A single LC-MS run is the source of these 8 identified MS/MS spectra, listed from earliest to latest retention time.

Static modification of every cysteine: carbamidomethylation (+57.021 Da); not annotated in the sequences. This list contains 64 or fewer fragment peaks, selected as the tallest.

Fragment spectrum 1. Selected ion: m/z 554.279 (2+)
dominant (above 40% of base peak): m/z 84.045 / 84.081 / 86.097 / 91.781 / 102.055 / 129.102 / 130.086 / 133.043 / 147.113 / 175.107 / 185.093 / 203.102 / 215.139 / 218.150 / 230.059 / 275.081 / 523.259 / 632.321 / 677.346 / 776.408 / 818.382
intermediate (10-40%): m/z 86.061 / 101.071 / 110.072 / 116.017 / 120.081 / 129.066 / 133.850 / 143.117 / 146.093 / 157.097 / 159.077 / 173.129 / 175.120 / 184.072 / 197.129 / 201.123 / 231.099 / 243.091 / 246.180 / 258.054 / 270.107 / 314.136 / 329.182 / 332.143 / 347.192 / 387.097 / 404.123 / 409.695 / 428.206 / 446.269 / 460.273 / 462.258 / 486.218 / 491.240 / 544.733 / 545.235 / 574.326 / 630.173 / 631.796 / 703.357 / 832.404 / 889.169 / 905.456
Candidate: TTEVGSASEVK (very strong)
Modifications: none
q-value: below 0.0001
From protein: Band 4.1-like protein 2 (Epb41l2, O70318)
Organism: Mus musculus
Peak assignments: 84.045 [imm E-H2O] | 84.081 [imm K-NH3] | 102.055 [imm E] | 129.102 [y1-H2O] | 130.086 [y1-NH3] | 147.113 [y1] | 175.107 [a2] | 185.093 [b2-H2O] | 203.102 [b2] | 246.180 [y2] | 314.136 [b3-H2O] | 332.143 [b3] | 462.258 [y4] | 677.346 [y7] | 776.408 [y8] | 905.456 [y9]

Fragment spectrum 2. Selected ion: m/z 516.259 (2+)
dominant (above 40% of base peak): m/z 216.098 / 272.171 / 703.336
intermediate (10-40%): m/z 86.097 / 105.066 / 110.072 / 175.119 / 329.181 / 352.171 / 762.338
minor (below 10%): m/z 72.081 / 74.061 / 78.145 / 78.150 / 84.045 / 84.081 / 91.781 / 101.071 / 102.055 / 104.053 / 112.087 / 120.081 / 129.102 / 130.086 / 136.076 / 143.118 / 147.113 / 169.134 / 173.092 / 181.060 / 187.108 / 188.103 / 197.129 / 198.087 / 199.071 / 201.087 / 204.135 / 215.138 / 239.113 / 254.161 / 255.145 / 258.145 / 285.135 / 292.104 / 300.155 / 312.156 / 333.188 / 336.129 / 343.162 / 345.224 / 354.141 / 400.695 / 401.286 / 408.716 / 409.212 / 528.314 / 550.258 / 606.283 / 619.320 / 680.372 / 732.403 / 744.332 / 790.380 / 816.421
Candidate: SQLPGSESAR (very strong)
Modifications: none
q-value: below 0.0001
From protein: Hepatoma-derived growth factor-related protein 2 (Hdgfl2, Q3UMU9)
Organism: Mus musculus
Peak assignments: 84.045 [imm E-H2O] | 86.097 [imm L/I] | 101.071 [imm Q] | 102.055 [imm E] | 112.087 [imm R-NH3] | 175.119 [y1] | 188.103 [a2] | 198.087 [b2-H2O] | 199.071 [b2-NH3] | 216.098 [b2] | 312.156 [b3-NH3] | 329.181 [b3] | 333.188 [y3] | 343.162 [y7-H2O 2+] | 352.171 [y7 2+] | 408.716 [y8 2+] | 409.212 [b4-NH3] | 606.283 [y6] | 703.336 [y7] | 816.421 [y8]
Probable co-eluting peptide: HTDPVPDPR, charge 2, m/z 517.26; its peaks: 239.113 [b2] | 272.171 [y2] | 354.141 [b3] | 550.258 [b5] | 680.372 [y6] | 762.338 [b7]

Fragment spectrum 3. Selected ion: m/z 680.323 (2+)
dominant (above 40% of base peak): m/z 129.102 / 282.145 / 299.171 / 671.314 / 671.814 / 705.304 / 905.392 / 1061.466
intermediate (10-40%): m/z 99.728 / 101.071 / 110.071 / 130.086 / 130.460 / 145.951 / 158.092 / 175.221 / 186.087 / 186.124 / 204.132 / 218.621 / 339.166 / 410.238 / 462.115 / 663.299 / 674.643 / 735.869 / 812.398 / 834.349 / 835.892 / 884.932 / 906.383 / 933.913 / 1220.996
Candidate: QGLGVAEGEEGEGK (strong)
Modifications: none
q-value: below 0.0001
From protein: Retinitis pigmentosa 1-like 1 protein (Rp1l1, Q8CGM2)
Organism: Mus musculus
Peak assignments: 101.071 [a1] | 129.102 [y1-H2O] | 130.086 [y1-NH3] | 158.092 [a2] | 186.087 [b2] | 186.124 [y2-H2O] | 204.132 [y2] | 282.145 [b3-NH3] | 299.171 [b3] | 339.166 [b4-NH3] | 671.314 [precursor-H2O 2+] | 671.814 [precursor-NH3 2+] | 705.304 [y7] | 834.349 [y8] | 905.392 [y9] | 1061.466 [y11]

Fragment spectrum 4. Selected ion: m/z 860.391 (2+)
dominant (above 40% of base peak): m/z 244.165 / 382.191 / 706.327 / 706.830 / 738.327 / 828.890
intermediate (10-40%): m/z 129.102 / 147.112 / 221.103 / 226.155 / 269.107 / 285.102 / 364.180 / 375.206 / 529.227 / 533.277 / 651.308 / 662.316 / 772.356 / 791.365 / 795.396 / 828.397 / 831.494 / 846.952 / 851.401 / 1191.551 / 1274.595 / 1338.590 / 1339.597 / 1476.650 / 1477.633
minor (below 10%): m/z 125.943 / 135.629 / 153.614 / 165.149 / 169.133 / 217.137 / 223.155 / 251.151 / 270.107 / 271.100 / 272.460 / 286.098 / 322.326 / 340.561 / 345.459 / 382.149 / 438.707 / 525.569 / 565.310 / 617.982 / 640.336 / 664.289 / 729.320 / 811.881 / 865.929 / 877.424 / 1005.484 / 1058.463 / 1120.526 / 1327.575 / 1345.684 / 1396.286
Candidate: LMHM[Oxidation]ADTIEEGTMPK (very strong)
Modifications: oxidation on M4
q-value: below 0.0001
From protein: Guanine nucleotide-binding protein G(t) subunit alpha-1 (Gnat1, P20612)
Organism: Mus musculus
Peak assignments: 129.102 [y1-H2O] | 147.112 [y1] | 217.137 [a2] | 226.155 [y2-H2O] | 244.165 [y2] | 269.107 [int(MH)] | 285.102 [int(HM[Oxidation])] | 364.180 [b3-H2O] | 375.206 [y3] | 382.191 [b3] | 529.227 [b4] | 533.277 [y5] | 662.316 [y6] | 664.289 [b12-H2O 2+] | 706.327 [y13-CH4SO 2+] | 706.830 [y13-CH4SO 2+ M+1] | 729.320 [y13-H2O 2+] | 738.327 [y13 2+] | 791.365 [y7] | 828.397 [precursor-CH4SO 2+] | 1005.484 [y9] | 1058.463 [b9] | 1120.526 [y10] | 1191.551 [y11] | 1274.595 [y12-CH4SO] | 1327.575 [b12-H2O] | 1338.590 [y12] | 1339.597 [y12 M+1]

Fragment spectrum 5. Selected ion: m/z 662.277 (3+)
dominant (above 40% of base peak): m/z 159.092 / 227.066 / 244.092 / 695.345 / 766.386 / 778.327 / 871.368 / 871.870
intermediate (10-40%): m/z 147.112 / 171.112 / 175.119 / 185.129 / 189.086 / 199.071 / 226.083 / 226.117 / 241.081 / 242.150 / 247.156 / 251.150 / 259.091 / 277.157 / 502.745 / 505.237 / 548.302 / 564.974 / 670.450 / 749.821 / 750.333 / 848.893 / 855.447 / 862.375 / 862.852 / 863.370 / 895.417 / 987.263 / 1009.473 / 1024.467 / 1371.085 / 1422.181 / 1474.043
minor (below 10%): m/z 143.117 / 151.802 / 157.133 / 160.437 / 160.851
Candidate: DQWGSEEEEEAGGYRDK (very strong)
Modifications: none
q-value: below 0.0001
From protein: Cdc42 effector protein 4 (Cdc42ep4, Q9JM96)
Organism: Mus musculus
Peak assignments: 147.112 [y1] | 159.092 [imm W] | 226.083 [b2-H2O] | 227.066 [b2-NH3] | 241.081 [int(EE-H2O)] | 244.092 [b2] | 259.091 [int(EE)] | 695.345 [y6] | 749.821 [y13 2+] | 766.386 [y7] | 778.327 [y14 2+] | 862.375 [y15-H2O 2+] | 862.852 [y15-NH3 2+] | 871.368 [y15 2+] | 871.870 [y15 2+ M+1] | 895.417 [y8] | 1024.467 [y9]

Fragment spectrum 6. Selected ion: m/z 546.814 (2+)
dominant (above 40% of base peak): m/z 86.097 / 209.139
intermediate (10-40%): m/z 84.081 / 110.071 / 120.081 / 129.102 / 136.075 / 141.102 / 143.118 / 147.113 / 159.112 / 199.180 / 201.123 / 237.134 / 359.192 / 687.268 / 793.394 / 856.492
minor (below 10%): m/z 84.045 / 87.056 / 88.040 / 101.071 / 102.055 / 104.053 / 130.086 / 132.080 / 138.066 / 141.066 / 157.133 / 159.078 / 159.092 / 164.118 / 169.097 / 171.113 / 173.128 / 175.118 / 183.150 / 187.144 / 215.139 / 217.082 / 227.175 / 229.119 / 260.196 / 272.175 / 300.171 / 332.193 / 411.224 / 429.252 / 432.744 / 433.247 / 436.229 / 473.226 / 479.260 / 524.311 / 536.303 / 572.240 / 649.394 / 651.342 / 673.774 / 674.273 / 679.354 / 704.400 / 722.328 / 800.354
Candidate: HVPALELWK (strong)
Modifications: none
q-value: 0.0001
From protein: Rhodopsin kinase GRK1 (Grk1, Q9WVL4)
Organism: Mus musculus
Peak assignments: 84.045 [imm E-H2O] | 84.081 [imm K-NH3] | 86.097 [imm L/I] | 102.055 [imm E] | 110.071 [imm H] | 129.102 [y1-H2O] | 130.086 [y1-NH3] | 147.113 [y1] | 159.092 [imm W] | 209.139 [a2] | 237.134 [b2] | 411.224 [int(PALE)] | 429.252 [y3-NH3] | 524.311 [int(PALEL)] | 856.492 [y7]

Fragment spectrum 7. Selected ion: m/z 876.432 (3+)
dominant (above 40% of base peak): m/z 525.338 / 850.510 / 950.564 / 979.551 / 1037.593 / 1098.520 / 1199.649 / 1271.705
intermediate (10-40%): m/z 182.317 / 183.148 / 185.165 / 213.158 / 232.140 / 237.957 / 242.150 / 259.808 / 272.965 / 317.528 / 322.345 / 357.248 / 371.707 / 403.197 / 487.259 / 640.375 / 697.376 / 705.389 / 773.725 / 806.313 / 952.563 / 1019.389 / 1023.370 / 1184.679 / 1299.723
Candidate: M[Oxidation]TEQHYPDPIQSFSPQSIPAPLK (strong)
Modifications: oxidation on M1
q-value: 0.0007
From protein: Phosphoribosylformylglycinamidine synthase (Pfas, Q5SUR0)
Organism: Mus musculus
Peak assignments: 357.248 [y3] | 525.338 [y5] | 806.313 [b6] | 950.564 [y9] | 1037.593 [y10] | 1271.705 [y12]

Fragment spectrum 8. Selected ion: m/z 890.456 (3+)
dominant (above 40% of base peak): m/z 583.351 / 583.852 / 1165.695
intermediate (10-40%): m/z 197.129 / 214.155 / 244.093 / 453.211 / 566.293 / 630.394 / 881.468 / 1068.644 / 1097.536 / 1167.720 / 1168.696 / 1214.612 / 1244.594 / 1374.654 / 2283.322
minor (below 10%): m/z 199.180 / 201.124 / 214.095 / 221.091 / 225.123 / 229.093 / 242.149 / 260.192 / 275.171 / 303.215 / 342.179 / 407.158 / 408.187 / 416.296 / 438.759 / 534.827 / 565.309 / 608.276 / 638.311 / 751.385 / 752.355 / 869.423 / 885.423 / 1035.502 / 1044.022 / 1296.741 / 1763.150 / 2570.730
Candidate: QLNNLADSTEEGTMPPELVDVIRK (strong)
Modifications: none
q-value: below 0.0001
From protein: Guanine nucleotide-binding protein G(t) subunit alpha-2 (Gnat2, P50149)
Organism: Mus musculus
Peak assignments: 214.155 [a2] | 225.123 [b2-NH3] | 229.093 [int(NN)] | 242.149 [b2] | 303.215 [y2] | 342.179 [int(LNN)] | 416.296 [y3] | 453.211 [b4-NH3] | 534.827 [y9 2+] | 565.309 [b5-H2O] | 566.293 [b5-NH3] | 583.351 [y10 2+] | 583.852 [y10 2+ M+1] | 630.394 [y5] | 751.385 [b7-H2O] | 752.355 [b7-NH3] | 1035.502 [y19-NH3 2+] | 1044.022 [y19 2+] | 1068.644 [y9] | 1165.695 [y10] | 1214.612 [y22 2+] | 1296.741 [y11]

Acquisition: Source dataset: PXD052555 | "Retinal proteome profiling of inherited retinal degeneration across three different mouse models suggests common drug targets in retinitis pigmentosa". The biological source of the sample is Mus musculus. The sample: material: retina; genotype: wild type; health: healthy; time: postnatal day 38; setting: dark rearing to postnatal day 28, then cyclic light rearing for 9 days; sex: female. Proteolysis was carried out with trypsin. Instrument: Q Exactive (fragmentation by HCD).